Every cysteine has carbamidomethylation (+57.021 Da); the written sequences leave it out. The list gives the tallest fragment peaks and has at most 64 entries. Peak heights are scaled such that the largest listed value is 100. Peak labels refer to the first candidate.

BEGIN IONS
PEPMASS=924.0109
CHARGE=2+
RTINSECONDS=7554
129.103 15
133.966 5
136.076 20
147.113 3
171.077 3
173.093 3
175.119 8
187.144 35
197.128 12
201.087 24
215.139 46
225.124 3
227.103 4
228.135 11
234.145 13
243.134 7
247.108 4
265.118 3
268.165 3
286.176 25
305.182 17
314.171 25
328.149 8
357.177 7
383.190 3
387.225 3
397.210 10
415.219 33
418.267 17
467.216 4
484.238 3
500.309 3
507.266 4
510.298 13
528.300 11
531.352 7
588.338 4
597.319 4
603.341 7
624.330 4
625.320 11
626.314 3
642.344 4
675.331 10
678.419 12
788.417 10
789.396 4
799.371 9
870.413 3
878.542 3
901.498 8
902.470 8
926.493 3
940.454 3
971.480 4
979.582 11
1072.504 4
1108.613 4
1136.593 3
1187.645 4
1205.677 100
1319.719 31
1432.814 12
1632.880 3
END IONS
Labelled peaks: 147.113 -> y1 | 234.145 -> y2 | 305.182 -> y3 | 418.267 -> y4 | 531.352 -> y5 | 678.419 -> y6 | 878.542 -> y8 | 979.582 -> y9 | 1108.613 -> y10 | 1205.677 -> y11 | 603.341 -> y11++ | 1319.719 -> y12 | 1432.814 -> y13 | 1632.880 -> y15 | 215.139 -> b2 | 286.176 -> b3 | 415.219 -> b4 | 528.300 -> b5 | 642.344 -> b6 | 129.103 -> y1-H2O | 197.128 -> b2-H2O | 268.165 -> b3-H2O | 397.210 -> b4-H2O | 510.298 -> b5-H2O | 624.330 -> b6-H2O | 625.320 -> b6-NH3 | 187.144 -> a2 | 387.225 -> a4 | 500.309 -> a5 | 173.093 -> int(AE-CO) | 201.087 -> int(AE) | 225.124 -> int(EL-H2O) | 227.103 -> int(PE) | 228.135 -> int(LN) | 243.134 -> int(EL) | 314.171 -> int(LAE) | 328.149 -> int(PET) | 357.177 -> int(ELN) | 675.331 -> int(PETSLF)
Best candidate: TLAELNPETSLFIIASK [99%]
PTMs: none | Elemental formula: C84H139N19O27 | Calculated monoisotopic mass: 1846.0088 Da | Explained intensity: 81% | Backbone bonds with an ion: 14 of 16 | Source protein: Glucose-6-phosphate isomerase (NEMVEDRAFT_v1g189712, A7SGU1) | Taxon: Nematostella vectensis | Neutral mass: 1846.007 Da | Residues whose order the peaks leave open: T1-L2, S10-L11

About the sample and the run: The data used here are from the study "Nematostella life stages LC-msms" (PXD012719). The sample was taken from Nematostella vectensis. Digestion: trypsin. The instrument in this experiment was Q Exactive; ions were fragmented by HCD.